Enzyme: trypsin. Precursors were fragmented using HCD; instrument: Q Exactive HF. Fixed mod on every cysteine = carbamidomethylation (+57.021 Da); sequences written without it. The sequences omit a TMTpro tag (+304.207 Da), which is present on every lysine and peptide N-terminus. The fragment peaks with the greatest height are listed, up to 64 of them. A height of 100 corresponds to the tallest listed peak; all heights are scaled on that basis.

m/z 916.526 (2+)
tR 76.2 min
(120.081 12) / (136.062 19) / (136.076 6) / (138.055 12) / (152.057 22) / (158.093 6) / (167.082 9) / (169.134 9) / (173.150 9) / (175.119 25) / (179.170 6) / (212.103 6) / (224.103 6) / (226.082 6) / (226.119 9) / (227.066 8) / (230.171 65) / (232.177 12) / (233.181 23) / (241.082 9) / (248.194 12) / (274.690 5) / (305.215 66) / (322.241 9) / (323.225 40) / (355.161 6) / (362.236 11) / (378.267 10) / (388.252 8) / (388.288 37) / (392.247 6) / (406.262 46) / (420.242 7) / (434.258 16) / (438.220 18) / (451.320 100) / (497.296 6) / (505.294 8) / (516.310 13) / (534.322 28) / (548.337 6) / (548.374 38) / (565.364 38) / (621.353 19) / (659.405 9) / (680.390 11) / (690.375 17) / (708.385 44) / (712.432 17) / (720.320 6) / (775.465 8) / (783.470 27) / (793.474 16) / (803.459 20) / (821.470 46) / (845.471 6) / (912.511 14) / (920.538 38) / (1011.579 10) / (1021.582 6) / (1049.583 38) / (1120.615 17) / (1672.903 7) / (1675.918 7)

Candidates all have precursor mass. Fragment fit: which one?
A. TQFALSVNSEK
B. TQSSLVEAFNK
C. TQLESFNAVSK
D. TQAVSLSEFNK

B.

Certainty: 99%
Fragment annotation: 120.081 -> immonium F, 305.215 -> whole tag, 378.267 -> a1, 406.262 -> b1, 451.320 -> y1, 516.310 -> b2-H2O, 534.322 -> b2, 548.337 -> y2-NH3, 565.364 -> y2, 621.353 -> b3, 680.390 -> a4, 690.375 -> b4-H2O, 708.385 -> b4, 712.432 -> y3, 783.470 -> y4, 793.474 -> a5, 803.459 -> b5-H2O, 821.470 -> b5, 912.511 -> y5, 920.538 -> b6, 1011.579 -> y6, 1021.582 -> a7, 1049.583 -> b7, 1120.615 -> b8